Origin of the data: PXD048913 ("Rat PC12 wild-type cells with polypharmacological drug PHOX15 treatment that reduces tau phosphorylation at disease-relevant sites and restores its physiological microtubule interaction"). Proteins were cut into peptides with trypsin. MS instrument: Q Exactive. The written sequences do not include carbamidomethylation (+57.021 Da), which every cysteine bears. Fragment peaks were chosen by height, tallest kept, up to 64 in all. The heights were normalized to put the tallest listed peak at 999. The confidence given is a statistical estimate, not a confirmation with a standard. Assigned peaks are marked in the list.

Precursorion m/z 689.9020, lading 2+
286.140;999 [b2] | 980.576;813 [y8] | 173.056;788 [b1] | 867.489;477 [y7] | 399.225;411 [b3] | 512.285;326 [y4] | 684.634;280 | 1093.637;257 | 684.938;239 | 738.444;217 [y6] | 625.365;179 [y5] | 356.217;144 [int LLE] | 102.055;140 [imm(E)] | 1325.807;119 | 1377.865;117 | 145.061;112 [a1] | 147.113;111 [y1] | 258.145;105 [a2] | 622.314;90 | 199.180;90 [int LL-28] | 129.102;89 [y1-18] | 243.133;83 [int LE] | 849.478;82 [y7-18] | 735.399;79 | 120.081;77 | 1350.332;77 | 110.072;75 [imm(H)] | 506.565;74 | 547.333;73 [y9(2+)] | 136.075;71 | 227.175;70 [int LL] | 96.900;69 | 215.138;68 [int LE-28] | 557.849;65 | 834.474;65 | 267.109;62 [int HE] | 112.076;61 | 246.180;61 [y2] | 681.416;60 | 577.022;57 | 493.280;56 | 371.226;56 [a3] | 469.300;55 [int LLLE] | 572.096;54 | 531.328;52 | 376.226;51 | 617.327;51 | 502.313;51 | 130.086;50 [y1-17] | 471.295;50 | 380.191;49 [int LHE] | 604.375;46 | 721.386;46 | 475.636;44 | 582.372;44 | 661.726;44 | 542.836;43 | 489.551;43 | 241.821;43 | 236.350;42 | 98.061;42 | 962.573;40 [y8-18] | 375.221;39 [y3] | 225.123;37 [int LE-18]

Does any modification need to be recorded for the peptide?
Yes. Mods: carbamylation on the N-terminus.

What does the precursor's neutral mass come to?
Evaluating 2 × (m/z − 1.00728) gives 1377.789 Da.

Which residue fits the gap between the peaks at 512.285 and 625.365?
The gap is 113.080, which matches leucine or isoleucine (L/I), residue mass 113.084.

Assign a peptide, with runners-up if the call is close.
[+43.0058]-ELLLEILHEVK - high, 90%

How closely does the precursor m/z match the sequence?
+1.9 ppm, based on a calculated m/z of 689.9007.

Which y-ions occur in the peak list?
y1, y2, y3, y4, y5, y6, y7, y8 and y9.

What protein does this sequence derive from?
ERO1-like protein alpha (Ero1a, Q8R4A1), residues 338 to 348.

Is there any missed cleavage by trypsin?
The peptide contains none.